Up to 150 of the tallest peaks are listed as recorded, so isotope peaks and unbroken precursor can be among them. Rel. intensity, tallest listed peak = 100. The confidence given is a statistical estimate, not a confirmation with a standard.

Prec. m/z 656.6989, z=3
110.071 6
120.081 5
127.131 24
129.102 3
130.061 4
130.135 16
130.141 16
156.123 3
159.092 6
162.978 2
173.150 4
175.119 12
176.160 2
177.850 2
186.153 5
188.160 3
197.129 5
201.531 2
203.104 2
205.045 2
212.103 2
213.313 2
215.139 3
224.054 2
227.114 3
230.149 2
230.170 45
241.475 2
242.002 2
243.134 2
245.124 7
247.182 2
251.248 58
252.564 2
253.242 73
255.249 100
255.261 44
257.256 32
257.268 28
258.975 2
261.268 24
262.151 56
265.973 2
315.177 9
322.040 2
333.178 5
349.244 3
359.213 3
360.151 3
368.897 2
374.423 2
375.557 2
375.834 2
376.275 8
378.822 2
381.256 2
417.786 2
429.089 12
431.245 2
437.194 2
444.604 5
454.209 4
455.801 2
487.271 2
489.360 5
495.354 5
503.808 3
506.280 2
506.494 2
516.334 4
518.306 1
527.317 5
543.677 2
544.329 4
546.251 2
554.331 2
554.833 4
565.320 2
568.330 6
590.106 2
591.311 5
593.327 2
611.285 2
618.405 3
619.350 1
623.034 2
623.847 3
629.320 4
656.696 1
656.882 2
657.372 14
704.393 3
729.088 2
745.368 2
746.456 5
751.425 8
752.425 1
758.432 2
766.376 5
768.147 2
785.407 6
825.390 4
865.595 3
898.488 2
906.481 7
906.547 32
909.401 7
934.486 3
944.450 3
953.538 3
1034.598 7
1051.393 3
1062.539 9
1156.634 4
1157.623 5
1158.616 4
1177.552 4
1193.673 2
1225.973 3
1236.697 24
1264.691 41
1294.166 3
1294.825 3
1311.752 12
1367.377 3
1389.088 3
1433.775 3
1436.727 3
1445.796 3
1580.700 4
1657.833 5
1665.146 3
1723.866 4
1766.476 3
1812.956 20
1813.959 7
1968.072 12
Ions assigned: 175.119 y1, 262.151 y2, 591.311 y5, 704.393 y6, 934.486 y8, 1062.539 y9, 1177.552 y10, 906.547 b4, 1034.598 b5, 568.330 b6++, 1264.691 b7, 245.124 y2-NH3, 360.151 y3-NH3, 623.847 b7-H2O++, 349.244 a1, 1236.697 a7, 656.696 parent+++, 1968.072 parent, 120.081 Imm-F, 230.170 cleaved tag, 127.131 reporter, 130.135 reporter, 130.141 reporter
Top candidate: [TMT6plex]-FK[TMT6plex]GDQTEILTDSR
Certainty: 99%
Mods: a TMT 6/10/11-plex tag on the N-terminus and a TMT 6/10/11-plex tag on K2; Molecular formula: C80[13C]8H144N20[15N]2O28; Calculated monoisotopic mass: 1967.0730 Da; Explained intensity: 31%; Bonds covered: 8 of 12; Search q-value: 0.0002; Organism: Cyprinodon variegatus; Order taken from the database: F1-G3, L9-D11

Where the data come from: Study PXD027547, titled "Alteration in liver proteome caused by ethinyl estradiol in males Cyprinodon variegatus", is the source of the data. Organism of origin: Cyprinodon variegatus. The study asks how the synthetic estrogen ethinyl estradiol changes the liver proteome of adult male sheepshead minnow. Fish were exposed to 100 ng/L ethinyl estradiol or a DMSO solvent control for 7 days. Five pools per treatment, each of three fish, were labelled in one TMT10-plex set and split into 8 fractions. Recorded for this sample: run type: fraction series; material: liver; sex: male; TMT mix: 5 ethinyl estradiol 100 ng/L pools and 5 solvent control (DMSO) pools; time: 7 days exposure. The proteins underwent trypsin digestion. What were the spectra measured on? LTQ Orbitrap Elite.